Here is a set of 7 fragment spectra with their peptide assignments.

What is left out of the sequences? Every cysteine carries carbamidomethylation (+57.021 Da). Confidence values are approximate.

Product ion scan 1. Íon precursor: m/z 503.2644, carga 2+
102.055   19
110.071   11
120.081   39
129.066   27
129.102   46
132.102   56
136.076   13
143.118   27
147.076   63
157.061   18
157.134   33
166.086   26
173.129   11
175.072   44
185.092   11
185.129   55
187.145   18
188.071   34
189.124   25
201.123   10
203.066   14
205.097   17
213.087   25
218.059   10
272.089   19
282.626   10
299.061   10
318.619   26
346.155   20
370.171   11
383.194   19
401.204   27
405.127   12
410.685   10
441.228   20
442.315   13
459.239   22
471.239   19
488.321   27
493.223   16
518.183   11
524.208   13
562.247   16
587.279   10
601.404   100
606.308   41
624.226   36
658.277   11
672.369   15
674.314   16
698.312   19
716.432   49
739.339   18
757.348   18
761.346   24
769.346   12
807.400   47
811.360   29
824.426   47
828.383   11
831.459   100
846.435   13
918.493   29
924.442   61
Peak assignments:
- y1, 132.102
- a2, 147.076
- b2-H2O, 157.061
- b2, 175.072
- b3-H2O, 272.089
- b4, 405.127
- y4, 488.321
- y5, 601.404
- b6, 674.314
- y6, 716.432
- b7, 761.346
- y7, 831.459
- y8, 918.493
Match: SSDDLRSLL
Posterior probability: 99%
Molecular formula: C41H72N12O17
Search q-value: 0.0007
Protein match: Twenty One u-rna (21U-RNA) biogenesis Fouled Up (tofu-5, Q23096)
Order not shown by the fragments: none

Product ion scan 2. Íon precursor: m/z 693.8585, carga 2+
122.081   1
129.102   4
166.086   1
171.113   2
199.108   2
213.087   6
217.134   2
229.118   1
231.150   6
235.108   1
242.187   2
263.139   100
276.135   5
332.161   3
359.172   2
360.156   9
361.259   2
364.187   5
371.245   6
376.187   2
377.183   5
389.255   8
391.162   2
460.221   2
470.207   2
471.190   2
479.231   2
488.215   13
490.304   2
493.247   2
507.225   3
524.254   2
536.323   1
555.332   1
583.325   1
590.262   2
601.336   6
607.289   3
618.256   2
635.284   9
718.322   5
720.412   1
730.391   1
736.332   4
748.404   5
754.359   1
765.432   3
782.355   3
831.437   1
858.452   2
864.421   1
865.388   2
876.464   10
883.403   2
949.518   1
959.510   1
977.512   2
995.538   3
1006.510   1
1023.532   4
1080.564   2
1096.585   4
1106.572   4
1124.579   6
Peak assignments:
- y1, 166.086
- internal TP-CO, 171.113
- internal TP, 199.108
- internal PD, 213.087
- b2, 242.187
- y2, 263.139
- internal FQ, 276.135
- internal QFT-H2O, 359.172
- internal FPD, 360.156
- a3, 361.259
- y3, 364.187
- b3-H2O, 371.245
- internal QFT, 377.183
- b3, 389.255
- internal DFQ, 391.162
- internal PDFQ, 488.215
- y4-H2O, 493.247
- internal FPDF, 507.225
- internal FQFT, 524.254
- b5-H2O, 583.325
- b5, 601.336
- internal PDFQF, 635.284
- a6, 720.412
- b6-H2O, 730.391
- internal PDFQFT, 736.332
- b6, 748.404
- b7-H2O, 858.452
- b7, 876.464
- y7-H2O, 883.403
- a8, 995.538
- b8-NH3, 1006.510
- b8, 1023.532
- a9, 1096.585
- b9-H2O, 1106.572
- b9, 1124.579
Match: KLFPDFQFTPF
Posterior probability: 99%
Molecular formula: C71H95N13O16
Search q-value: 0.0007
Protein match: GDP-L-fucose synthase (ger-1, G5EER4)
Order not shown by the fragments: K1-L2, P4-D5

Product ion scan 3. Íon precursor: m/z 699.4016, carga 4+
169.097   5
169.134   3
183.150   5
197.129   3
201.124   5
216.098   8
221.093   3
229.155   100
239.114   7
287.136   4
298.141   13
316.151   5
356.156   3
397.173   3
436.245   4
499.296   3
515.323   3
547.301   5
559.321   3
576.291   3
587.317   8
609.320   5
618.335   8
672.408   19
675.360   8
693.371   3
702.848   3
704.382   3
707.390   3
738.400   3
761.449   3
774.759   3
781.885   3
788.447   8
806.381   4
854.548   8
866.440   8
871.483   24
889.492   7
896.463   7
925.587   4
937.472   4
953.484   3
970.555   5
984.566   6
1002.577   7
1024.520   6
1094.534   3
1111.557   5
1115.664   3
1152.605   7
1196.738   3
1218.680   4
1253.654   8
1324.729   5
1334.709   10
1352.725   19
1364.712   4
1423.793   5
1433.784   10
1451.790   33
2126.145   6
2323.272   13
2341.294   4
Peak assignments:
- b2-H2O, 169.097
- internal VP-CO, 169.134
- internal VP, 197.129
- internal TV, 201.124
- y2, 229.155
- b3-H2O, 298.141
- b3, 316.151
- internal PVVGGH, 547.301
- y14^2, 672.408
- b8, 866.440
- b9, 937.472
- b11, 1152.605
- b25-NH3^2, 1218.680
- b12, 1253.654
- a13, 1324.729
- b13-H2O, 1334.709
- b13, 1352.725
- a14, 1423.793
- b14-H2O, 1433.784
- b14, 1451.790
- b22, 2126.145
Match: VSELKGHDASKTVVPVVGGHAGITIIPL
Posterior probability: 90%
Molecular formula: C126H212N34O37
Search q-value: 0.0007
Protein match: Malate dehydrogenase, mitochondrial (mdh-2, O02640)
Order not shown by the fragments: V1-E3, L4-D8, S10-K11, P15-G22, I23-I26, P27-L28

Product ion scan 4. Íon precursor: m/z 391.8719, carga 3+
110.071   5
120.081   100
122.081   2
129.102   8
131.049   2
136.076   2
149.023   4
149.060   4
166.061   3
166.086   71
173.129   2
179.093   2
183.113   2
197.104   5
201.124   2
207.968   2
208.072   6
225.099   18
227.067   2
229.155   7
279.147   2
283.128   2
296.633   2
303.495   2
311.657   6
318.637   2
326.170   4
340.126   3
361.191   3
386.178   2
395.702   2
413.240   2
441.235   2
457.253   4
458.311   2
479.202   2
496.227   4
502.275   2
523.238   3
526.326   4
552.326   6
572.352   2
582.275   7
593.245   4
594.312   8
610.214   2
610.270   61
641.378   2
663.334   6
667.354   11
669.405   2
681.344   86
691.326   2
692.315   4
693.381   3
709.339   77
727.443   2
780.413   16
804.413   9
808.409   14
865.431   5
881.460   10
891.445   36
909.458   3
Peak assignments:
- imm H, 110.071
- imm F, 120.081
- y1, 166.086
- internal VT-CO, 173.129
- internal VT-H2O, 183.113
- a2, 197.104
- internal VT, 201.124
- b2, 225.099
- b5-H2O^2, 296.633
- b3, 340.126
- internal DRN, 386.178
- b7-H2O^2, 395.702
- b4-NH3, 479.202
- b4, 496.227
- internal HDRN, 523.238
- a5, 582.275
- b5-NH3, 593.245
- b5, 610.270
- a6, 681.344
- b6-H2O, 691.326
- b6-NH3, 692.315
- b6, 709.339
- a7, 780.413
- b7, 808.409
- a8, 881.460
- b8-H2O, 891.445
- b8, 909.458
Match: SHDRNVVTVF
Posterior probability: 99%
Molecular formula: C51H80N16O16
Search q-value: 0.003
Protein match: Serine/threonine-protein phosphatase 2A catalytic subunit (let-92, G5EGK8)
Order not shown by the fragments: S1-H2

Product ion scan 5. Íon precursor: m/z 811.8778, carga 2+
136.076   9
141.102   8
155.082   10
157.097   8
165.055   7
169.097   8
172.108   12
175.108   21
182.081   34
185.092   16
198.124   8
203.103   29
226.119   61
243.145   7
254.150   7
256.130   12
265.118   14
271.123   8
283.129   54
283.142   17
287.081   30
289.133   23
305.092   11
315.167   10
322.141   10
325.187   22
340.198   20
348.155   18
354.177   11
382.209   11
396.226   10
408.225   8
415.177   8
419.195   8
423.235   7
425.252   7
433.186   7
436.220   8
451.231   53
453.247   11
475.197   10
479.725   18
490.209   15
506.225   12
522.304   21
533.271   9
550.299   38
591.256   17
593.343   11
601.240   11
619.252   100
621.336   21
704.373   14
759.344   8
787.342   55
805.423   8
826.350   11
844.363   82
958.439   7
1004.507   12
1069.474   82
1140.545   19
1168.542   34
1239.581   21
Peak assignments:
- imm Y, 136.076
- internal PA-CO, 141.102
- internal GP, 155.082
- internal PA, 169.097
- internal TT-CO, 175.108
- y1, 182.081
- internal TT-H2O, 185.092
- internal PQ-CO, 198.124
- internal TT, 203.103
- internal PQ, 226.119
- y2-H2O, 265.118
- y2, 283.129
- internal GPQ, 283.142
- b3-H2O, 287.081
- internal CK, 289.133
- b3, 305.092
- internal KGE, 315.167
- internal PQV, 325.187
- internal AGPQ, 354.177
- internal GPQV, 382.209
- internal PQVA, 396.226
- b4-H2O, 415.177
- b4, 433.186
- internal PAGPQ, 451.231
- internal CKGE, 475.197
- b5, 490.209
- internal PAGPQV, 550.299
- a6, 591.256
- b6-H2O, 601.240
- b6, 619.252
- a8, 759.344
- b8, 787.342
- b9-H2O, 826.350
- b9, 844.363
- y10, 1004.507
- b11, 1069.474
- a12, 1140.545
- b12, 1168.542
- b13, 1239.581
Match: GSCKGEPAGPQVATTY
Posterior probability: 99%
Molecular formula: C68H107N19O25S
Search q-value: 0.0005
Protein match: Eukaryotic translation initiation factor 3 subunit G (eif-3.G, Q19706)
Order not shown by the fragments: G1-C3, P7-A8, P10-Q11

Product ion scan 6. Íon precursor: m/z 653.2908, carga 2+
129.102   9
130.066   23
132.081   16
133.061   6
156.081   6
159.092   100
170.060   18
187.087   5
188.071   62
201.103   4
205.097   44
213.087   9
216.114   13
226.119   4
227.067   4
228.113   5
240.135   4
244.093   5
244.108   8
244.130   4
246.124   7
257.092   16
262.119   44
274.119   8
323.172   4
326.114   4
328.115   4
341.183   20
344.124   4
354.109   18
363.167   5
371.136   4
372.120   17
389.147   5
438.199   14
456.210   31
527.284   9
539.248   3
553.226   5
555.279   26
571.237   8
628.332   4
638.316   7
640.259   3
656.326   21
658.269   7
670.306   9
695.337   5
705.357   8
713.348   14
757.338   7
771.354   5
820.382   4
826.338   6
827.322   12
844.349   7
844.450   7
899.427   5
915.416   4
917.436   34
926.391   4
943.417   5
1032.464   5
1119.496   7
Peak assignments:
- imm W, 159.092
- y1-H2O, 187.087
- y1, 205.097
- y2-H2O, 244.108
- a2, 246.124
- y2, 262.119
- b2, 274.119
- internal DPD, 328.115
- internal PDK, 341.183
- y3, 363.167
- b3-H2O, 371.136
- b3, 389.147
- internal DPDK, 456.210
- internal PDKDV, 555.279
- internal PDKDVT, 656.326
- y6, 705.357
- y7, 820.382
- b7-H2O, 826.338
- b7-NH3, 827.322
- b7, 844.349
- y8-H2O, 899.427
- a8, 915.416
- y8, 917.436
- b8-NH3, 926.391
- b8, 943.417
- y9, 1032.464
- y10, 1119.496
Match: WSDPDKDVTGW
Posterior probability: 99%
Molecular formula: C59H80N14O20
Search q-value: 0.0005
Order not shown by the fragments: K6-D7

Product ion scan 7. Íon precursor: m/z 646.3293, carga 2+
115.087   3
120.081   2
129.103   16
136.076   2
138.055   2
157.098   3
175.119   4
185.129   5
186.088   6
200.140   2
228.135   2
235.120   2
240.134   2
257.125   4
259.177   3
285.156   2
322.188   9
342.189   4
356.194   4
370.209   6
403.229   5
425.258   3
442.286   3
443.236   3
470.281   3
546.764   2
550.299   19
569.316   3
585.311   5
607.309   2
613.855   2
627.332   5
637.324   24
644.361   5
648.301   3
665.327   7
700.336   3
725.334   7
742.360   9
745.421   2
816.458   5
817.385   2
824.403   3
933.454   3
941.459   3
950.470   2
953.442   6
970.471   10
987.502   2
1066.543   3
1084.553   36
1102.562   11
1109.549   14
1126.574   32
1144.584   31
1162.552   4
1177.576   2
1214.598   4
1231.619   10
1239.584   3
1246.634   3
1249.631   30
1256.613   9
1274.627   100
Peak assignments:
- imm F, 120.081
- b2, 186.088
- y2, 322.188
- b3, 342.189
- y4, 550.299
- b5, 627.332
- parent-H2O^2, 637.324
- y5-NH3, 648.301
- y5, 665.327
- b6-NH3, 725.334
- b6, 742.360
- b7-NH3, 824.403
- y7, 950.470
- b8-NH3, 953.442
- b8, 970.471
- b9-NH3, 1109.549
- b9, 1126.574
Match: NARERDVERF
Posterior probability: 99%
Molecular formula: C53H86N20O18
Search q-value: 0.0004
Protein match: Probable splicing factor, arginine/serine-rich 5 (rsp-5, Q10021)
Order not shown by the fragments: N1-A2, E4-R5, V7-E8

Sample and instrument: The material is from Caenorhabditis elegans. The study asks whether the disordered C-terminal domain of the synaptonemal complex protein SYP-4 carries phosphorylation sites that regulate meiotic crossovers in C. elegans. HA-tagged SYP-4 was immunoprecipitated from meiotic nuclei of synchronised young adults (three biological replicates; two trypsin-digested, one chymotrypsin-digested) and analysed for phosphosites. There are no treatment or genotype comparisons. Meiotic nuclei isolated from young adults; anti-HA immunoprecipitation of SYP-4::HA, SDS-PAGE, in-gel trypsin or chymotrypsin digestion; nanoLC C18 (HSS T3) coupled to Orbitrap Fusion Lumos, positive mode, data-dependent MS/MS; Mascot search with phospho (STY). Enzymatic digestion was performed using chymotrypsin.